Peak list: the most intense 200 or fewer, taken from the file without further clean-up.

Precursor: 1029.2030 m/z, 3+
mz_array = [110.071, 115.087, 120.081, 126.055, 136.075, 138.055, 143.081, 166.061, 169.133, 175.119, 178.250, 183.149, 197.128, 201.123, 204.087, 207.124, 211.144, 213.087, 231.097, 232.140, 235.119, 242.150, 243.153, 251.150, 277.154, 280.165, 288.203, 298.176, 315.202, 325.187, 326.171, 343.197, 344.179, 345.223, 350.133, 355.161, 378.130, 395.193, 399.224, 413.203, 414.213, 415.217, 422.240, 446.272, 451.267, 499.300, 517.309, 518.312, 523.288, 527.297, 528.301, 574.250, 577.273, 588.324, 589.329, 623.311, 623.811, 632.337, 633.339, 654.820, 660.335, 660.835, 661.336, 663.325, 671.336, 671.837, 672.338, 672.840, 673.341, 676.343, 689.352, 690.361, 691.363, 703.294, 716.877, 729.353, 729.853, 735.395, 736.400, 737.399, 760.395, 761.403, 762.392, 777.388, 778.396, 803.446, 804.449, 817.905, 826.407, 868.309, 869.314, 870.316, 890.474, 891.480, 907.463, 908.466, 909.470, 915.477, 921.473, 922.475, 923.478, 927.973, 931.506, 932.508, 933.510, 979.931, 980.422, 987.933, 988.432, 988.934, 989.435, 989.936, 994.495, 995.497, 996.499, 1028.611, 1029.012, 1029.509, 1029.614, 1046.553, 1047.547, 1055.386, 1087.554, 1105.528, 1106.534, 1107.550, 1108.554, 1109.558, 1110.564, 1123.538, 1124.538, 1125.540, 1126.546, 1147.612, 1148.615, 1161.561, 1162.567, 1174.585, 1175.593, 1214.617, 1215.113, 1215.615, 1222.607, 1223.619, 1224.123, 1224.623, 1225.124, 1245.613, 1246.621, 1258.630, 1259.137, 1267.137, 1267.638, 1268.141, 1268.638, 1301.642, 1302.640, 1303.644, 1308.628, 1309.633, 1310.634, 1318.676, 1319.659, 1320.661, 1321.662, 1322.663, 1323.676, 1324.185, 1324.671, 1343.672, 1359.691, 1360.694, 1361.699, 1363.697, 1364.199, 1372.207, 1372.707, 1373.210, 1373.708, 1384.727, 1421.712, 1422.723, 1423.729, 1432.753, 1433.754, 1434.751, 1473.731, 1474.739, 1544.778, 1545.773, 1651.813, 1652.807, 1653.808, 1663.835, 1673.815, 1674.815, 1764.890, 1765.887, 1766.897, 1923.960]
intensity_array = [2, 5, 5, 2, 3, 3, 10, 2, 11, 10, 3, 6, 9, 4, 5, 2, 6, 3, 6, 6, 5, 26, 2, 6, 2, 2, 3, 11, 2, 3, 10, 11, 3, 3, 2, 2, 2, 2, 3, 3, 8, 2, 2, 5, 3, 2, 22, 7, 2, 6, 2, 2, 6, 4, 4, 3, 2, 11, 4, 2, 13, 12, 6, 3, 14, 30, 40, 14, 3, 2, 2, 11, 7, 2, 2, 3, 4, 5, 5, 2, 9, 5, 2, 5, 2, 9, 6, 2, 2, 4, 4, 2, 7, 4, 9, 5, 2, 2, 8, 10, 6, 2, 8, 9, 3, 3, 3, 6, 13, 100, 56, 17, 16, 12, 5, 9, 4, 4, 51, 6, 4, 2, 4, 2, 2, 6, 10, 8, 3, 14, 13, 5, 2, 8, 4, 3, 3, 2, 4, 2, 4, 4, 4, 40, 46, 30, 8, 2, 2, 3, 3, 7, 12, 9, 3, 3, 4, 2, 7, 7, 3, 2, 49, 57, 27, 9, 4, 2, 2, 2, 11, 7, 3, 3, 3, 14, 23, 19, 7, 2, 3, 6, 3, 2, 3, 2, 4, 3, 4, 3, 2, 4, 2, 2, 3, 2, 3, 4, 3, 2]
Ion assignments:
175.12: y1
577.27: y4
676.34: y5
777.39: y6
890.47: y7
1046.55: y9
1147.61: y10
1359.69: y12
1473.73: y13
1544.78: y14
1673.82: y15
1923.96: y17
1223.62: y22^2
1267.14: y23^2
1372.21: y25^2
1422.72: y26^2
143.08: b1
242.15: b2
343.20: b3
1245.61: y11-NH3
623.31: y11-NH3^2
671.84: y12-NH3^2
1214.62: y22-H2O^2
1258.63: y23-NH3^2
1363.70: y25-NH3^2
325.19: b3-H2O
422.24: b4-H2O
115.09: a1
315.20: a3
280.17: internal VTP-H2O
298.18: internal VTP
399.22: internal TPLS
523.29: internal PPTNL
110.07: immonium H
243.15: b2 13C
623.81: y11-NH3^2 13C
672.34: y12-NH3^2 13C
672.84: y12-NH3^2 13C2
673.34: y12-NH3^2 13C3
778.40: y6 13C
891.48: y7 13C
1148.62: y10 13C
1215.11: y22-H2O^2 13C
1215.62: y22-H2O^2 13C2
1224.12: y22^2 13C
1224.62: y22^2 13C2
1225.12: y22^2 13C3
1246.62: y11-NH3 13C
1259.14: y23-NH3^2 13C
1267.64: y23^2 13C
1268.14: y23^2 13C2
1268.64: y23^2 13C3
1360.69: y12 13C
1361.70: y12 13C2
1364.20: y25-NH3^2 13C
1372.71: y25^2 13C
1373.21: y25^2 13C2
1373.71: y25^2 13C3
1474.74: y13 13C
1545.77: y14 13C
1674.82: y15 13C
Proposed peptide: [Carbamyl]-VVTPLSPPTNLHLEANPDTGVLTVSWER (prob. 90%)
Calculated mass: 3084.5880 Da
Precursor mass error: -0.3 ppm
Backbone bonds with an ion: 17 of 27
Source protein: Fibronectin (FN1, P02751)
Order not fixed by the main ion series: P4-L5, P7-L11, H12-L13, P17-D18, G20-V21, S25-E27

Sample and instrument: Source species: Homo sapiens. Conditions of this sample: material: intervertebral disc; extract: 4M guanidine hydrochloride extract, tryptic peptides; fraction: high pH reversed-phase fraction 2. Enzyme: trypsin. Instrument: Orbitrap Fusion Lumos; fragmentation: HCD.